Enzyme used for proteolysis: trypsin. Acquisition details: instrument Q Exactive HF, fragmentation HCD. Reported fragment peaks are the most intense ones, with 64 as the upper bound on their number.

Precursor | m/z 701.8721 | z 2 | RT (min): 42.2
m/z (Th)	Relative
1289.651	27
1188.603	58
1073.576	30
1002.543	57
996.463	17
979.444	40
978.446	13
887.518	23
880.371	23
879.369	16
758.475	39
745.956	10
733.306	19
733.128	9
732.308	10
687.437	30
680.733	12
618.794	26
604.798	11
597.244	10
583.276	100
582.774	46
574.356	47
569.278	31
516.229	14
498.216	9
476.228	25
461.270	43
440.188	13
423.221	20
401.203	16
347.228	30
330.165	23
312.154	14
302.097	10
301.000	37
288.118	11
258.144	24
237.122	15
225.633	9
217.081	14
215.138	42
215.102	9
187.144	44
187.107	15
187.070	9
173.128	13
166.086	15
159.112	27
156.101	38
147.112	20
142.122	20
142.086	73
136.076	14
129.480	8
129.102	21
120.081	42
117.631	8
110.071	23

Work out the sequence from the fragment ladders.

At charge 2+, a precursor m/z of 701.8721 gives a neutral mass of 1401.730 Da.

y ions in order from the C-terminus, measured from water plus a proton (19.018):
y1 147.112: +128.094 = K
y(n) 347.228: +200.116 = tentatively L/I + S, or T + V, order unknown
y(n) 461.270: +114.042 = N
y(n) 574.356: +113.086 = L/I
y(n) 687.437: +113.081 = L/I
y(n) 758.475: +71.038 = A
y(n) 887.518: +129.043 = E
y(n) 1002.543: +115.025 = D
y(n) 1073.576: +71.033 = A
y(n) 1188.603: +115.027 = D
y(n) 1289.651: +101.048 = T
Last y -> MH+ (whole peptide): 113.09 = L/I

b series, reading in from the N-terminus, initial value a proton (1.007):
b2 215.138: +214.131 = tentatively L/I + T, order unknown
b3 330.165: +115.027 = D
b4 401.203: +71.038 = A
b5 516.229: +115.026 = D

What the steps support is LTDADEALLN[200.116 Da]K; they leave the rest open. Mass does not tell L from I, so L stands for either.

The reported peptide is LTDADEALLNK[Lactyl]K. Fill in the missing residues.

Gap 200.116 -> K[Lactyl] (200.116)
The whole peptide comes to 1401.735 Da, against 1401.730 measured.

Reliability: highly likely
Matched peaks: 129.102 y1-H2O, 147.112 y1, 187.144 a2, 215.138 b2, 288.118 internal TDA, 302.097 internal DAD, 312.154 b3-H2O, 330.165 b3, 347.228 y2, 401.203 b4, 461.270 y3, 498.216 b5-H2O, 516.229 b5, 574.356 y4, 687.437 y5, 758.475 y6, 887.518 y7, 1002.543 y8, 1073.576 y9, 1188.603 y10, 1289.651 y11